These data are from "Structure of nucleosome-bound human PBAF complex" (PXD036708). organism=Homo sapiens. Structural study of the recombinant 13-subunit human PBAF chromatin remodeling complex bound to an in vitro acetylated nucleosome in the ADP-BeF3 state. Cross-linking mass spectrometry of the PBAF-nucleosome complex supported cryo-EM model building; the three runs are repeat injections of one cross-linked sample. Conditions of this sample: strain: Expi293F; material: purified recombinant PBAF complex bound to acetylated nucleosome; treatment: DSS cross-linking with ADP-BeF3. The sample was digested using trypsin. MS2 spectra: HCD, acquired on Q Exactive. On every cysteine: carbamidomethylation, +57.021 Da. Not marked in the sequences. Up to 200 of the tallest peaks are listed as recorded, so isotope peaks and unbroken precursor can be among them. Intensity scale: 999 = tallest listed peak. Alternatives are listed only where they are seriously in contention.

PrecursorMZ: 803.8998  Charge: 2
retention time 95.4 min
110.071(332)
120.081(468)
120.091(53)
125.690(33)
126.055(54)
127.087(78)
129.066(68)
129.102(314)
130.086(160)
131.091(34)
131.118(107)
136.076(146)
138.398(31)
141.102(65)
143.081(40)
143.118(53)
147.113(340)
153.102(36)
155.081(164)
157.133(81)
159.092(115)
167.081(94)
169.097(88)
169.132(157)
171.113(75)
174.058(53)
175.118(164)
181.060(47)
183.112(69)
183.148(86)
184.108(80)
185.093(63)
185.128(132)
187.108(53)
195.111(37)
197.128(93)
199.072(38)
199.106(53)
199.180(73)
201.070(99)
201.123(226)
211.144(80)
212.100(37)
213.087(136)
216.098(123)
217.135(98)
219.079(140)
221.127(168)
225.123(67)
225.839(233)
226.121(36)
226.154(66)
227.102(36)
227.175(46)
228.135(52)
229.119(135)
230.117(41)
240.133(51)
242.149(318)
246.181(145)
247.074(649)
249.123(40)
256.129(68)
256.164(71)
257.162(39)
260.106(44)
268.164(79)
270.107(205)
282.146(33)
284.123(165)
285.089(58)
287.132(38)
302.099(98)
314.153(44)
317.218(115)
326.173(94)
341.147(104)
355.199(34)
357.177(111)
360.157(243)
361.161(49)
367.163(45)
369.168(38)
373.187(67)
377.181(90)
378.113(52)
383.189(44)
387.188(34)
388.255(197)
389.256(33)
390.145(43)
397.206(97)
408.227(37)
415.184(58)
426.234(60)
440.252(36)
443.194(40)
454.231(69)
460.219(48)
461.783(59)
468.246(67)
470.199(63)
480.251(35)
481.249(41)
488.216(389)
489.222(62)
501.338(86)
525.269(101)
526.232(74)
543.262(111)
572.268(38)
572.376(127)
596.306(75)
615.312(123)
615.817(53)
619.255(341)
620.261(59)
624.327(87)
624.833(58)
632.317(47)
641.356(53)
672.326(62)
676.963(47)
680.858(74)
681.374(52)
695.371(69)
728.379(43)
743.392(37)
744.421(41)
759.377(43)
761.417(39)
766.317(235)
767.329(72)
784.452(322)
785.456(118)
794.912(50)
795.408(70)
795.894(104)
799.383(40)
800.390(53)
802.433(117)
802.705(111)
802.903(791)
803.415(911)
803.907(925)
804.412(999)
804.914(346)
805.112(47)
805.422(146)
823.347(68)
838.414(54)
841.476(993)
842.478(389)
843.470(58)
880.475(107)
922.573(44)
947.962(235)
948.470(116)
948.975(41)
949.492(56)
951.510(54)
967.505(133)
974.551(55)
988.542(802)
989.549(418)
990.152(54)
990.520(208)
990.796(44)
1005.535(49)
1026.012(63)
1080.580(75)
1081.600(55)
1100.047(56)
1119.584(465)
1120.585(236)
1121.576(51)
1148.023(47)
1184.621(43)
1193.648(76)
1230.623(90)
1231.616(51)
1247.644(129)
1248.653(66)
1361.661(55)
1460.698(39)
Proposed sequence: MDIQMFGPDALAAVK (99%)
PTMs: none | Bond coverage: 12 of 14 | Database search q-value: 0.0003 | Protein's organism: Homo sapiens | Precursor neutral mass: 1605.785 Da | Termini: one end was not made by the enzyme
Ion assignments: {"120.08": "Imm-F", "127.09": "internal-GP-CO", "129.10": "y1-H2O", "130.09": "y1-NH3", "131.09": "y1-NH3 isotope", "143.08": "internal-AA", "143.12": "internal-AV-CO", "147.11": "y1", "155.08": "internal-GP", "157.13": "internal-AL-CO", "171.11": "internal-AV", "185.09": "internal-PD-CO", "185.13": "internal-AL", "201.12": "internal-DI-CO", "213.09": "internal-PD", "219.08": "a2", "229.12": "internal-DI", "242.15": "internal-IQ", "246.18": "y2", "247.07": "b2", "256.16": "internal-ALA", "260.11": "internal-QM", "270.11": "internal-GPD", "284.12": "internal-PDA", "317.22": "y3", "341.15": "internal-GPDA", "357.18": "internal-DIQ", "360.16": "b3", "361.16": "b3 isotope", "373.19": "internal-IQM", "388.26": "y4", "389.26": "y4 isotope", "397.21": "internal-PDAL", "460.22": "a4", "468.25": "internal-PDALA", "488.22": "b4", "489.22": "b4 isotope", "501.34": "y5", "572.38": "y6", "619.26": "b5", "620.26": "b5 isotope", "624.33": "y12²⁺", "624.83": "y12²⁺ isotope", "766.32": "b6", "784.45": "y8", "785.46": "y8 isotope", "823.35": "b7", "841.48": "y9", "842.48": "y9 isotope", "988.54": "y10", "989.55": "y10 isotope", "1119.58": "y11", "1120.59": "y11 isotope", "1230.62": "y12-NH3", "1231.62": "y12-NH3 isotope", "1247.64": "y12", "1248.65": "y12 isotope", "1460.70": "b14"}